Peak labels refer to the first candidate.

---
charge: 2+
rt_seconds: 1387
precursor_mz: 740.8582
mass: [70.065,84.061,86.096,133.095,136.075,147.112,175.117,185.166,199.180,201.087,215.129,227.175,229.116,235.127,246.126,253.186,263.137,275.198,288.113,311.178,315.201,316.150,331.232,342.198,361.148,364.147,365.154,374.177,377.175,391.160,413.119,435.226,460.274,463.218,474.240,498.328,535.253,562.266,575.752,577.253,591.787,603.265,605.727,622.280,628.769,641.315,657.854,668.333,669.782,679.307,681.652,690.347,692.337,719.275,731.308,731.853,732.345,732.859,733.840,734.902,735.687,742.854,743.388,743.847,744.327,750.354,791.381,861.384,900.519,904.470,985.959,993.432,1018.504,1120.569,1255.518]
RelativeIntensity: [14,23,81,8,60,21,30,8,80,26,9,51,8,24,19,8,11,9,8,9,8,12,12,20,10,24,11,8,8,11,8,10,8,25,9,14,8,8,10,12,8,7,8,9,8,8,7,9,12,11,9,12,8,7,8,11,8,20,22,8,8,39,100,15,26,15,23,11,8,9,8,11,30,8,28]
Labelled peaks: Imm-L/I 86.096 | Imm-Y 136.075 | y9 1018.504 | b2 201.087 | b4 463.218 | b3 364.147 | b7 791.381 | y1 147.112 | b5 577.253 | b6 690.347 | y3 331.232 | parent-H2O++ 731.853 | a4 435.226 | y8 904.470 | y4 460.274 | parent-NH3++ 732.345
Potential peptides:
* AEYVNITDDEALK: 0.99
Elemental formula: C64H101N15O25 | Calculated monoisotopic mass: 1479.7093 Da | Matched intensity: 29% | Bond coverage: 9 of 12 | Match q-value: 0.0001 | Taxon: Methylotuvimicrobium alcaliphilum | Observed mass: 1479.702 Da
Another precursor seems to contribute: LIDFDQAGSMEQK (2+), giving b2 227.175 | b3 342.198 | y4 535.253 | y5 622.280 | y6 679.307 | y9 993.432 | y11 1255.518

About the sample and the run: The sample under study is from Methylotuvimicrobium alcaliphilum 20Z. Recorded for this sample: material: cells; medium: Pi medium with methane. The protease used was trypsin. Instrument for these spectra: 6550 iFunnel Q-TOF LC/MS.